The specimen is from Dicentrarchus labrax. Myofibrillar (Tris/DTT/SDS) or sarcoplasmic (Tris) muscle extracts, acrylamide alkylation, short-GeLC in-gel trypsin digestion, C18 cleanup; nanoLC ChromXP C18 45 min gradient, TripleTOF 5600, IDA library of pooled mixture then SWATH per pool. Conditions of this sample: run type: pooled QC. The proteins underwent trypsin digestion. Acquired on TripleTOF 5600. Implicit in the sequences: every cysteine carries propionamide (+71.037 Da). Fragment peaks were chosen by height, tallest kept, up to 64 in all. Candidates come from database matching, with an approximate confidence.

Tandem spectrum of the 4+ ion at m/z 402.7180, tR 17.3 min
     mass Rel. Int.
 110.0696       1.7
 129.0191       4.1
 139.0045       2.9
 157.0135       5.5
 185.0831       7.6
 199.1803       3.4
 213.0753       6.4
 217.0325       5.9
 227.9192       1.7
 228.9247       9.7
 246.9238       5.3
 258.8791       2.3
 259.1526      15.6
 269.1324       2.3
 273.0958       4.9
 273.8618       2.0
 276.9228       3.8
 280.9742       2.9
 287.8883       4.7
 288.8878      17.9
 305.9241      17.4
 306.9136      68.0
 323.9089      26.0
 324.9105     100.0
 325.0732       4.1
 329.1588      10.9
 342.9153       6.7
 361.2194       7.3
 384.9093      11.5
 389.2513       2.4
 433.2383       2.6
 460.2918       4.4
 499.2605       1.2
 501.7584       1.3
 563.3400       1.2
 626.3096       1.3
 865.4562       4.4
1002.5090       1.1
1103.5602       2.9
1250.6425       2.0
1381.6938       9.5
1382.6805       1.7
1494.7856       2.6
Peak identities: 389.2513 (y3 +ITR), 460.2918 (y4 +A), 865.4562 (y8), 433.2383 (y8^2+), 1002.5090 (y9 +H), 501.7584 (y9^2+), 1103.5602 (y10 +T), 1250.6425 (y11 +F), 1381.6938 (y12 +M), 1494.7856 (y13 +L), 199.1803 (a2), 110.0696 (Imm-H)
ID: ILMFTHGPNHAITR 90%
Modifications: none
Monoisotopic mass: 1606.8402 Da
Mass error: +1.7 ppm
Intensity explained: 10%
Cleavages seen: 8 of 13
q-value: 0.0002
Species: Dicentrarchus labrax
Precursor neutral mass: 1606.843 Da